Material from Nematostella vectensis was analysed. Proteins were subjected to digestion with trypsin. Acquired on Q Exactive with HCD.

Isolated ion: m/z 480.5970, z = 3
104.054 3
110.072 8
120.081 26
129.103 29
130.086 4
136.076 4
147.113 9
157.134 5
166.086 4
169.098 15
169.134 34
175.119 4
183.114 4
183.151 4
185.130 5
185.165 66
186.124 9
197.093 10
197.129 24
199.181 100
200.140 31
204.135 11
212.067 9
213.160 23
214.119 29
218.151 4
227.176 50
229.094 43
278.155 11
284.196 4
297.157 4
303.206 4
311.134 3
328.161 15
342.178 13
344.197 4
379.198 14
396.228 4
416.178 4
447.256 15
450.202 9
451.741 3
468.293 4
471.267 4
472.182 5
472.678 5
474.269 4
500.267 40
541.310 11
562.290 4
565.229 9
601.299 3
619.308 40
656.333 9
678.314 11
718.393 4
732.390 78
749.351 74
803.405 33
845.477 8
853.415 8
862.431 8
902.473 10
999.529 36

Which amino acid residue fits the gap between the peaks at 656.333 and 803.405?
The gap is 147.072, which matches phenylalanine (F), residue mass 147.068.

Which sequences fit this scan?
VNNIPVFDHSVAK (0.99)

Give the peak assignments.
mz,ion
147.113,y1
218.151,y2
541.310,y5
656.333,y6
803.405,y7
902.473,y8
451.741,y8(2+)
999.529,y9
500.267,y9(2+)
214.119,b2
328.161,b3
129.103,y1-H2O
130.086,y1-NH3
200.140,y2-H2O
197.093,b2-NH3
311.134,b3-NH3
186.124,a2
342.178,internal NNI
344.197,internal PVF
110.072,imm(H)
120.081,imm(F)